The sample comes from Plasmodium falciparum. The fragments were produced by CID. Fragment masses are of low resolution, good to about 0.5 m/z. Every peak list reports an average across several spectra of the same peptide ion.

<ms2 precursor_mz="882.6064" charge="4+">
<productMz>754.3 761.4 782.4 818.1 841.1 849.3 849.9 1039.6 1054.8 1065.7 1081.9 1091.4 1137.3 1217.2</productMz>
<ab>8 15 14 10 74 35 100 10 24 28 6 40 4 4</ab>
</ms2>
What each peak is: 761.4 = y(6), 1039.6 = y(8), 782.4 = b(7), 841.1 = y(21)-H3PO4+++, 1081.9 = b(19)-H3PO4++, 754.3 = a(7) or b(19)+++
Likeliest peptide: THEGNNEKHEMS[+79.9663]ENDINSNNNYDNNKEEK - 25%; THEGNNEKHEMSENDINS[+79.9663]NNNYDNNKEEK - 25%; T[+79.9663]HEGNNEKHEMSENDINSNNNYDNNKEEK - 10%; other - 40%
The peaks do not settle the modification site.